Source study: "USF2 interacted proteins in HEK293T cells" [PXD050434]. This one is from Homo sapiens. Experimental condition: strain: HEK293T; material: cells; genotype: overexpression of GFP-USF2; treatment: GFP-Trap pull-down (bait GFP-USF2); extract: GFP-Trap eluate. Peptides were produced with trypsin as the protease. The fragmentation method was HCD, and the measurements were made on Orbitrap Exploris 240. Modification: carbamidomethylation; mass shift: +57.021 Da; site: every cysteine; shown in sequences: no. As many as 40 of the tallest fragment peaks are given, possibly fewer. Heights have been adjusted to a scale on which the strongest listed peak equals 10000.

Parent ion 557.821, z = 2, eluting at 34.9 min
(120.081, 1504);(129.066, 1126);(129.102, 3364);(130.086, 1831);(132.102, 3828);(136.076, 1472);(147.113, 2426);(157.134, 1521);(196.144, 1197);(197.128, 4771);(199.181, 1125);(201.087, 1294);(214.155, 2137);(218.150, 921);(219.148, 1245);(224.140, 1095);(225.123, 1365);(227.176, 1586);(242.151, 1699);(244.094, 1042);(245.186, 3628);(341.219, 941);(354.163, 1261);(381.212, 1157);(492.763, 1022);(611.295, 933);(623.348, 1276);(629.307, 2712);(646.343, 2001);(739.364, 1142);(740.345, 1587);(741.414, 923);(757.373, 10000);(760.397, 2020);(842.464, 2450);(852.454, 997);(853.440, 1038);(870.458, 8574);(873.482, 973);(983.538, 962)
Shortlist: {"KLEEEQIIL": "99%"}
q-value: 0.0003 | Source protein: Myosin-9 (MYH9, P35579) | Protein positions: 975-983 | Peptide ends: one end was not made by the enzyme | Stretches of unproven order: K1-Q6
Fragment ions: {"y1+": 132.10, "y2+": 245.19, "b6+": 757.37, "b7+": 870.46, "b8+": 983.54, "y2-H2O+": 227.18, "b6-H2O+": 739.36, "b6-NH3+": 740.35, "b7-H2O+": 852.45, "a7+": 842.46, "int. QI-CO": 214.16, "int. QI": 242.15}